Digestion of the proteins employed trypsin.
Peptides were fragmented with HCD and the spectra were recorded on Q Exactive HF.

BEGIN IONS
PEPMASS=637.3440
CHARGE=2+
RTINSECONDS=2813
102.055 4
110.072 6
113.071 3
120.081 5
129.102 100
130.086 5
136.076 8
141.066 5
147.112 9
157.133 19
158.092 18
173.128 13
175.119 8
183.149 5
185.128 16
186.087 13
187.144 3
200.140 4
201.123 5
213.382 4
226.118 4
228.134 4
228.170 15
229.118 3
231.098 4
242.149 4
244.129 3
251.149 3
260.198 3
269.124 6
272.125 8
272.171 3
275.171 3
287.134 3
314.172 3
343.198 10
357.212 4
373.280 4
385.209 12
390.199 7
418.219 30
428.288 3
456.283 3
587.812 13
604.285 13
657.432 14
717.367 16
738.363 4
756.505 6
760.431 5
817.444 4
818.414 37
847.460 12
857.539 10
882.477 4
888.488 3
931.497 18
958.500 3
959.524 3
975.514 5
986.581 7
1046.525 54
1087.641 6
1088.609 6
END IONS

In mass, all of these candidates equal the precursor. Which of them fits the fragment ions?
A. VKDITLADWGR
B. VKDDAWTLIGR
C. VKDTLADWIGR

The answer is VKDITLADWGR, option A. b and y ions matched to peaks: 11 for A, 6 for B and 7 for C.

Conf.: highly likely, 90%
Peaks accounted for:
mz,ion
158.092,y1-NH3+
175.119,y1+
228.170,b2+
343.198,b3+
357.212,int. KDI
418.219,y3+
428.288,a4+
456.283,b4+
587.812,y10++
604.285,y5+
717.367,y6+
818.414,y7+
931.497,y8+
1046.525,y9+